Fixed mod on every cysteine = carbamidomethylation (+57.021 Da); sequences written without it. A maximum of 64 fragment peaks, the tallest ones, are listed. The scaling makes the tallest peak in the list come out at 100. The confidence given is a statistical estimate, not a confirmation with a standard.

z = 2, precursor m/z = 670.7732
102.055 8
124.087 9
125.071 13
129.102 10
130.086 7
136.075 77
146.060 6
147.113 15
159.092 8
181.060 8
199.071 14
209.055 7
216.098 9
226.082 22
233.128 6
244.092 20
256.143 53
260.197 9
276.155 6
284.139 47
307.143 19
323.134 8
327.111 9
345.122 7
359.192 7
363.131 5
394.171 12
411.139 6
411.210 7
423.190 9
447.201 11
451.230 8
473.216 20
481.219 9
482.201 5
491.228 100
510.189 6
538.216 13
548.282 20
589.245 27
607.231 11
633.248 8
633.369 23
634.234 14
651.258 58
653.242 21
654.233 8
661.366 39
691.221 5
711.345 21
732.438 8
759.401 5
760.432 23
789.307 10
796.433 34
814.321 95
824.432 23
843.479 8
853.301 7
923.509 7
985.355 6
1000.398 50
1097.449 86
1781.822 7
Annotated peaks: 147.113 y1 +K, 307.143 y2 +C, 394.171 y3 +S, 491.228 y4 +P, 651.258 y5 +C, 814.321 y6 +Y, 1000.398 y7 +W, 1097.449 y8 +P, 244.092 b2 +EN, 129.102 y1-H2O, 130.086 y1-NH3, 473.216 y4-H2O, 633.248 y5-H2O, 634.234 y5-NH3, 226.082 b2-H2O, 323.134 b3-H2O, 102.055 a1, 216.098 a2, 256.143 internal PW-CO, 284.139 internal PW, 327.111 internal CPS-H2O, 345.122 internal CPS, 447.201 internal PWY, 607.231 internal PWYC, 136.075 imm Y, 159.092 imm W
Match: ENPWYCPSCK 0.99
Explained intensity: 63%

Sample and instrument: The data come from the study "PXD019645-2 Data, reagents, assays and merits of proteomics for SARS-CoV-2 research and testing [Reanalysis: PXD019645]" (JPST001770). Cell line proteomes, deep-scale with peptide fractionation; LC-MS/MS on an Orbitrap Fusion Lumos; reanalysed with MaxQuant. Proteins were subjected to digestion with trypsin. MS/MS acquired on Orbitrap Fusion Lumos.